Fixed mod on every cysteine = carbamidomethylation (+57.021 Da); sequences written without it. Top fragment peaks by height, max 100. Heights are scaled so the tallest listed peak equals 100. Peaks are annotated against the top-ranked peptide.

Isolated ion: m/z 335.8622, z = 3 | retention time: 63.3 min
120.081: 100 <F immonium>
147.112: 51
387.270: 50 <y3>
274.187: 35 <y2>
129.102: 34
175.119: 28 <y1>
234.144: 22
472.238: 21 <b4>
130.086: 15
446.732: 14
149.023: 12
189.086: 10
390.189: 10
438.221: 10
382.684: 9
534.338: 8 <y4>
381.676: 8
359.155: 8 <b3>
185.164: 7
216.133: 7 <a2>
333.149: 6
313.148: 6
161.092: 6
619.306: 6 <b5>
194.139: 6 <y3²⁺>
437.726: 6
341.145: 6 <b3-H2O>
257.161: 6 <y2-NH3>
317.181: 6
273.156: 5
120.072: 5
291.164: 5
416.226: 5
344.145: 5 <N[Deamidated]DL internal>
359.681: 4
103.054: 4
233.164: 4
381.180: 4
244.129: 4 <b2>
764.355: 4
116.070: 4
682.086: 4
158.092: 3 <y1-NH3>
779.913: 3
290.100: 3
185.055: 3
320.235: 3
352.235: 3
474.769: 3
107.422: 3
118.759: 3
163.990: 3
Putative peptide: KN[Deamidated]DLFLVR (confidence 99%)
Chemical formula: C46H76N12O13
Share of listed intensity explained: 49%
Bond coverage: 6 of 7
Measured neutral mass: 1004.565 Da
Stretches of unproven order: K1-N2

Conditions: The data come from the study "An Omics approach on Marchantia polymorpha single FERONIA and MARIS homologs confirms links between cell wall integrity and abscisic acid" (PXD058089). Sample origin: Marchantia polymorpha. The sample: run type: fraction series; material: thallus with rhizoids; pooled conditions: Tak-1, Tak-2, Mpfer-1, Mpmri-1; extract: strong cation exchange fractionation; fraction: SCX fraction 8. The proteins were cleaved with trypsin. Which instrument and fragmentation? Q Exactive Plus and HCD.